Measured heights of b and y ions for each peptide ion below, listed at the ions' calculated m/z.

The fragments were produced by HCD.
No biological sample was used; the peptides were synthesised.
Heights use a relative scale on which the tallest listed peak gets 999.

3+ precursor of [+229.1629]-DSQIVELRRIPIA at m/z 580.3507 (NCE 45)
<pre>
mz:203.14 int:40 y2
mz:300.19 int:110 y3
mz:345.20 int:220 b1
mz:363.24 int:10 y6^2+
mz:413.28 int:10 y4
mz:419.78 int:210 y7^2+
mz:432.23 int:240 b2
mz:533.84 int:20 y9^2+
mz:560.29 int:999 b3
mz:569.38 int:50 y5
mz:585.84 int:100 b8^2+
mz:590.38 int:20 y10^2+
mz:654.41 int:30 y11^2+
mz:663.89 int:10 b9^2+
mz:673.37 int:380 b4
mz:697.93 int:360 y12^2+
mz:725.48 int:20 y6
mz:772.44 int:80 b5
mz:838.56 int:10 y7
mz:901.48 int:70 b6
</pre>

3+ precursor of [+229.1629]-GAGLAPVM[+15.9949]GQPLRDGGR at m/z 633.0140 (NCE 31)
<pre>
mz:175.12 int:143 y1
mz:287.19 int:57 b1
mz:289.16 int:999 y3
mz:358.23 int:57 b2
mz:385.72 int:86 y7^2+
mz:404.19 int:114 y4
mz:415.25 int:57 b3
mz:478.26 int:86 y9^2+
mz:528.33 int:171 b4
mz:599.37 int:685 b5
mz:649.84 int:57 y12^2+
mz:685.35 int:57 y13^2+
mz:747.43 int:57 b13^2+
mz:770.43 int:114 y7
mz:795.49 int:143 b7
mz:804.94 int:828 b14^2+
mz:805.93 int:171 y16^2+
mz:861.96 int:114 b16^2+
mz:1127.61 int:29 b10
</pre>

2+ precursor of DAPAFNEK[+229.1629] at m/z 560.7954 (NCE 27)
<pre>
mz:187.07 int:20 b2
mz:284.12 int:40 b3
mz:355.16 int:40 b4
mz:376.28 int:90 y1
mz:383.72 int:20 y4^2+
mz:467.76 int:999 y6^2+
mz:502.23 int:20 b5
mz:503.28 int:30 y7^2+
mz:505.32 int:70 y2
mz:619.36 int:160 y3
mz:766.43 int:100 y4
mz:837.47 int:30 y5
mz:934.52 int:20 y6
</pre>

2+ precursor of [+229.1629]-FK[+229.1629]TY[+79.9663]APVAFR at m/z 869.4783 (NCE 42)
<pre>
mz:175.12 int:999 y1
mz:322.19 int:270 y2
mz:377.24 int:310 b1
mz:393.22 int:509 y3
mz:492.29 int:50 y4
mz:575.31 int:300 b5^2+
mz:589.35 int:320 y5
mz:623.84 int:50 b6^2+
mz:660.38 int:210 y6
mz:673.37 int:120 b7^2+
mz:734.50 int:210 b2
mz:782.42 int:50 b9^2+
mz:835.54 int:120 b3
mz:903.41 int:80 y7
mz:1004.46 int:90 y8
mz:1078.57 int:60 b4
mz:1149.61 int:50 b5
</pre>